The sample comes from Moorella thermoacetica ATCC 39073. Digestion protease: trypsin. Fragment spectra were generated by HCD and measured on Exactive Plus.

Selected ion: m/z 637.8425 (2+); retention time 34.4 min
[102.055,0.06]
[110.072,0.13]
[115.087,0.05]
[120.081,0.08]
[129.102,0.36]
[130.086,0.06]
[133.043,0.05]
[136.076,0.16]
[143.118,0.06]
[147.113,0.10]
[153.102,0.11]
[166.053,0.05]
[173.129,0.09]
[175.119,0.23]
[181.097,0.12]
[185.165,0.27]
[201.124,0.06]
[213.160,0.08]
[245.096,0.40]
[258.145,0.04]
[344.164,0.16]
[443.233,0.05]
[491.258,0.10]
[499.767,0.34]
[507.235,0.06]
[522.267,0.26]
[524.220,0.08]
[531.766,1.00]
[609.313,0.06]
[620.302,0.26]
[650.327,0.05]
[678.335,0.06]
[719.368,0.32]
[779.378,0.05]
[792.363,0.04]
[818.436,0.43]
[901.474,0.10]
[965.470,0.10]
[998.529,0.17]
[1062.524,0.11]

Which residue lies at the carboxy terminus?
R, arginine.

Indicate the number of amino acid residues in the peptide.
Peptide length = 11 residues.

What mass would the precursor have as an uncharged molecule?
1273.670 Da; that is (m/z − 1.00728) times 2.

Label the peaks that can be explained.
175.119: y1, 491.258: y4, 620.302: y5, 719.368: y6, 818.436: y7, 965.470: y8, 1062.524: y9, 531.766: y9^2+, 213.160: b2, 901.474: y8-64, 998.529: y9-64, 499.767: y9-64^2+, 185.165: a2, 245.096: int PM[Oxidation], 344.164: int VPM[Oxidation], 443.233: int VPM[Oxidation]V, 102.055: immonium E

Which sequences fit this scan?
LVPM[Oxidation]VVEQTSR [99%]

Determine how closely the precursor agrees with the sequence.
Against the calculated m/z of 637.8423, the error is +0.3 ppm.

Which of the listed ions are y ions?
y1, y4, y5, y6, y7, y8 and y9.

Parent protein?
ATP-dependent Clp protease proteolytic subunit (clpP, Q2RL31), residues 4 to 14 (other genes whose proteins hold it: 1).

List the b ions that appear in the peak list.
b2.